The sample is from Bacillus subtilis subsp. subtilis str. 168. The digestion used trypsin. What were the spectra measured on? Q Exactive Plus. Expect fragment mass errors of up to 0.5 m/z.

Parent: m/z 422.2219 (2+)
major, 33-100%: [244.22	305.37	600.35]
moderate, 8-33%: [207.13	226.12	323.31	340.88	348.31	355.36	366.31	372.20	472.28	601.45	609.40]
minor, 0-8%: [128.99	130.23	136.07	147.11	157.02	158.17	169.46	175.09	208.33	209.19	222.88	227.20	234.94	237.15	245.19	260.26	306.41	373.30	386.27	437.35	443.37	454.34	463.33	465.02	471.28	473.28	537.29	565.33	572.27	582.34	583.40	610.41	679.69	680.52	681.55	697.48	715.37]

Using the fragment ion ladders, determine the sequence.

Taking the precursor at m/z 422.2219 with its charge of 2+, we get a neutral mass of 842.429 Da.

From the C-terminus, the y series, with water plus one proton (19.018) as its origin:
y1 147.11: +128.09 = K/Q
y2 244.22: +97.11 = P
y3 373.30: +129.08 = E
y4 472.28: +98.98 = V
y5 609.40: +137.12 = H
y6 680.52: +71.12 = A
MH+ minus the last y ion: 162.92 = Y

The b ions, taken from the N-terminus, build up from a proton (1.007):
b 372.20: +371.19 = residues left unassigned
b 471.28: +99.08 = V
b 600.35: +129.07 = E
b 697.48: +97.13 = P
Final b -> MH+ less water: 127.95 = K/Q

Result: YAHVEPK, 842.429 Da (calculated). These steps cannot tell K from Q.

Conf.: confident
Assignments: 147.11 y1; 207.13 a2; 226.12 y2-18; 244.22 y2; 305.37 y5^2+; 340.88 y6^2+; 372.20 b3; 373.30 y3; 471.28 b4; 472.28 y4; 473.28 y4 isotope; 582.34 b5-18; 600.35 b5; 601.45 b5 isotope; 609.40 y5; 610.41 y5 isotope; 680.52 y6; 681.55 y6 isotope; 697.48 b6